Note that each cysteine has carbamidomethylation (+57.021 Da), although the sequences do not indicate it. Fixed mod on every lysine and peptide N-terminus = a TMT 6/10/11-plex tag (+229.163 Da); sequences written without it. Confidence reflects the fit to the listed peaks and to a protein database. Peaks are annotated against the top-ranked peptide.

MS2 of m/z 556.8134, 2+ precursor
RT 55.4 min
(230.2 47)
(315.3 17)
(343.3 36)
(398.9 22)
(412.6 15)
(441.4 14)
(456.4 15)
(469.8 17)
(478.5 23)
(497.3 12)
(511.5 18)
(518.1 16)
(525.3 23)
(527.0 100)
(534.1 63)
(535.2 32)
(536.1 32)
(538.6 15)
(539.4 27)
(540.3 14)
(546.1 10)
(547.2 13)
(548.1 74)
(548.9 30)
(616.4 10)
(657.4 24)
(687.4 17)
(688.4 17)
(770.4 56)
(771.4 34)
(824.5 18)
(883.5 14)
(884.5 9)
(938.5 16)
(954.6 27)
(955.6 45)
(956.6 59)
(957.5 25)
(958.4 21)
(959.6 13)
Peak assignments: 497.3 (y_5), 657.4 (y_6), 770.4 (y_7), 343.3 (b_1), 456.4 (b_2), 616.4 (b_3), 687.4 (b_4), 824.5 (b_5), 441.4 (b_6(2+)), 938.5 (b_7), 469.8 (b_7(2+)), 315.3 (a_1), 548.1 (prec-18(2+)), 771.4 (y_7 iso1)
Rank 1: ILCAHGGR (0.99)
Elemental formula: C44[13C]4H82N15[15N]O12S; Error: -0.1 ppm; Share of listed intensity explained: 33%; Bonds covered: 7 of 7; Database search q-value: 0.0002; Source protein: Zinc finger CCCH-type antiviral protein 1 (ZC3HAV1, Q7Z2W4); Protein's organism: Homo sapiens; Residues the ladder does not order: none

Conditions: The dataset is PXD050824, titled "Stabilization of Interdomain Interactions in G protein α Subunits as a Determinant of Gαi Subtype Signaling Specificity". This one is from Homo sapiens. The protease used was trypsin. Data were collected with CID fragmentation on Orbitrap Fusion. Fragments were measured at unit resolution, so match them within 0.5 m/z.